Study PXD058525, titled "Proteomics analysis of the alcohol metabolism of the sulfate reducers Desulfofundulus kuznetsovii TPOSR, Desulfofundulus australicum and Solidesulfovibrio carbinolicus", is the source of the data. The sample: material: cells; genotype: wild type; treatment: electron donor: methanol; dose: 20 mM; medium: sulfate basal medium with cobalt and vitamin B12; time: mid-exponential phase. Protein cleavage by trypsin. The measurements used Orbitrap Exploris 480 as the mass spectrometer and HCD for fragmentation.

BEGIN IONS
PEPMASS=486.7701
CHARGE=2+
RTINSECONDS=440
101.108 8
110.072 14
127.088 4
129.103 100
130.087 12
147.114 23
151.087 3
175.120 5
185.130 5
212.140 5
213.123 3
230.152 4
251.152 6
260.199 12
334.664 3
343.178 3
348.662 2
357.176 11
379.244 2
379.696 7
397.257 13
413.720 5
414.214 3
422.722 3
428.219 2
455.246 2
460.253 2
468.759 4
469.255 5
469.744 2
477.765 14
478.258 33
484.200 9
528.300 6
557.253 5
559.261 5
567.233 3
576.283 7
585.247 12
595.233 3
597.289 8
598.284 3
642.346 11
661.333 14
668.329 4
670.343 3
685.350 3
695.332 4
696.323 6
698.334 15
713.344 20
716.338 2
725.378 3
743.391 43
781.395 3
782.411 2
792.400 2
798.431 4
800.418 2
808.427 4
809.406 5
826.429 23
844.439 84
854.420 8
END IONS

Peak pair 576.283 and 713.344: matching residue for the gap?
The step is 137.061; histidine (H) has residue mass 137.059 and matches it.

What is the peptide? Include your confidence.
KTTNMHLK
Reliability: near certain
Runners-up: none

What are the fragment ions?
147.114 y1 +K, 260.199 y2 +L, 397.257 y3 +H, 528.300 y4 +M, 642.346 y5 +N, 743.391 y6 +T, 844.439 y7 +T, 422.722 y7++, 230.152 b2 +KT, 576.283 b5 +TNM, 713.344 b6 +H, 357.176 b6++, 826.429 b7 +L, 413.720 b7++, 129.103 y1-H2O, 130.087 y1-NH3, 379.244 y3-H2O, 725.378 y6-H2O, 414.214 y7-NH3++, 212.140 b2-H2O, 213.123 b2-NH3, 428.219 b4-NH3, 559.261 b5-NH3, 695.332 b6-H2O, 696.323 b6-NH3, 348.662 b6-NH3++, 808.427 b7-H2O, 809.406 b7-NH3, 101.108 a1, 685.350 a6, 798.431 a7, 477.765 p-H2O++, 478.258 p-NH3++, 251.152 internal-HL, 484.200 internal-TNMH, 110.072 imm(H)

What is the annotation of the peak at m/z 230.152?
The ion b2 accounts for m/z 230.152: the first 2 residues (KT), charge 1+.